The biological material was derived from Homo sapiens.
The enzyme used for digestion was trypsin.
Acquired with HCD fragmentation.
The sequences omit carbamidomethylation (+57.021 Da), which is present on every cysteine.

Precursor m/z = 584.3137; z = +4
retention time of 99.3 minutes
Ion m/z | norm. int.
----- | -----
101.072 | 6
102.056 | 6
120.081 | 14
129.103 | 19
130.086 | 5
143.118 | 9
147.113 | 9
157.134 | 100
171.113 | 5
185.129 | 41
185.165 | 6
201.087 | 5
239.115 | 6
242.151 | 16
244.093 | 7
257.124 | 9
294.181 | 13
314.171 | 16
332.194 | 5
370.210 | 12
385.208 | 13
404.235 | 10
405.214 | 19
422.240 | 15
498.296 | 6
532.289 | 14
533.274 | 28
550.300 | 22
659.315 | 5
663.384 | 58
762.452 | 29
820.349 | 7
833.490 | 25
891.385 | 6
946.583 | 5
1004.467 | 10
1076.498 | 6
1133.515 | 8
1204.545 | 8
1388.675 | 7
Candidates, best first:
1. AIEALKEFNEDGALAVLQQFK	99%
Modifications: none
Molecular formula: C106H168N26O33
Calculated monoisotopic mass: 2333.2267 Da
Precursor error: -0.4 ppm
Intensity explained: 88%
Protein match: Heterogeneous nuclear ribonucleoprotein Q (SYNCRIP, O60506)
Residues whose order the peaks leave open: A1-I2, K6-G12
Fragment ions: Q immonium = 101.072, E immonium = 102.056, F immonium = 120.081, y1-H2O = 129.103, y1-NH3 = 130.086, int. AV-CO = 143.118, y1 = 147.113, a2 = 157.134, int. AV = 171.113, b2 = 185.129, int. EA = 201.087, int. LQ = 242.151, int. NE = 244.093, int. QQ = 257.124, y2 = 294.181, b3 = 314.171, y5(2+) = 332.194, int. LQQ = 370.210, b4 = 385.208, y3-NH3 = 405.214, y3 = 422.240, b5 = 498.296, y4-H2O = 532.289, y4-NH3 = 533.274, y4 = 550.300, b12(2+) = 659.315, y5 = 663.384, y6 = 762.452, y7 = 833.490, b13 = 1388.675